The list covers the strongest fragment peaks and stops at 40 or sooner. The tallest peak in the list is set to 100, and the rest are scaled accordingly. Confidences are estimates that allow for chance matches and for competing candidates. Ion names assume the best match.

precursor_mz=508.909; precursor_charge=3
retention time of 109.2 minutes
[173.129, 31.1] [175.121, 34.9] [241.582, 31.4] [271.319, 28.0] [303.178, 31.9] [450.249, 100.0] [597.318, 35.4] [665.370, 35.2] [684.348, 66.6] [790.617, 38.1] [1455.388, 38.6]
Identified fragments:
y1+ 175.121
y2+ 303.178
y3+ 450.249
y4+ 597.318
y5+ 684.348
Proposed sequence: AAYDVSSFSFFQR
P(correct): 0.90
Mods: none | Calculated monoisotopic mass: 1523.7045 Da | Bonds covered: 5 of 12 | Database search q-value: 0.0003 | Protein match: Synaptobrevin homolog YKT6 (Ykt6, Q9CQW1) | Position in protein: 21-33 | Protein's organism: Mus musculus | Measured neutral mass: 1523.705 Da | Order not fixed by the main ion series: A1-F8

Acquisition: The sample was prepared from Mus musculus. Digestion was done with trypsin. The mass spectrometer used was Orbitrap Exploris 480, with HCD as the fragmentation method.